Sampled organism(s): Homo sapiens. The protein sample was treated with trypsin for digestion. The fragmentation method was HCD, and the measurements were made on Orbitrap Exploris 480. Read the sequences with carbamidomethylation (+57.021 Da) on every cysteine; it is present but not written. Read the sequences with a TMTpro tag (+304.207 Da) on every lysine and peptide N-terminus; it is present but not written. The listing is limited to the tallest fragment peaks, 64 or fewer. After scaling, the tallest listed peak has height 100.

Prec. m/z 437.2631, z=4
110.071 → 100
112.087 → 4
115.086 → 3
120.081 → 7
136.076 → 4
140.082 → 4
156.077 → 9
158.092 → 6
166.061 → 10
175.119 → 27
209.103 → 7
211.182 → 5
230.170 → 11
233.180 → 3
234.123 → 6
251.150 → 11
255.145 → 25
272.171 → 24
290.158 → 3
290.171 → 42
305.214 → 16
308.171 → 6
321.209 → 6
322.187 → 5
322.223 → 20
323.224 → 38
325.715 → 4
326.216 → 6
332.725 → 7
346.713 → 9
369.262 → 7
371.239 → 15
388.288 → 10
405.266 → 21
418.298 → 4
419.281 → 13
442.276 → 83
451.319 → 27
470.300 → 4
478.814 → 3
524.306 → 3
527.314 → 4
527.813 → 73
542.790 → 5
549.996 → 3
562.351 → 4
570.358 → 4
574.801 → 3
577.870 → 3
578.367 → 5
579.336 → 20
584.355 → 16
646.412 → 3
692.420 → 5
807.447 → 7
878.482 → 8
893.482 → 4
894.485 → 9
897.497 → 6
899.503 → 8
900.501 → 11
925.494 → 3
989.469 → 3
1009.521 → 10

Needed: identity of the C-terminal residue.
Arginine [R].

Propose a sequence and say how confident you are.
1) KMADLHAVPR (99%)

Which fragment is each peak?
imm H (110.07); imm R-NH3 (112.09); y1-NH3 (158.09); y1 (175.12); HA internal (209.10); LH internal (251.15); y2-NH3 (255.15); y2 (272.17); y5++ (290.17); whole tag (305.21); HAV internal (308.17); LHA internal (322.19); y6++ (346.71); b1++ (369.26); y3 (371.24); y4 (442.28); b3++ (470.30); b4++ (527.81); y5 (579.34); b5++ (584.36); y6 (692.42); y7 (807.45); y8 (878.48); y9 (1009.52)

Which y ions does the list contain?
y1, y2, y3, y4, y5, y6, y7, y8 and y9.

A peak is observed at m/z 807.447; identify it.
At m/z 807.447 the ion is y7, which denotes the last 7 residues (DLHAVPR), charge 1+.

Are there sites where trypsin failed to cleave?
The number of missed sites is 1: after K1.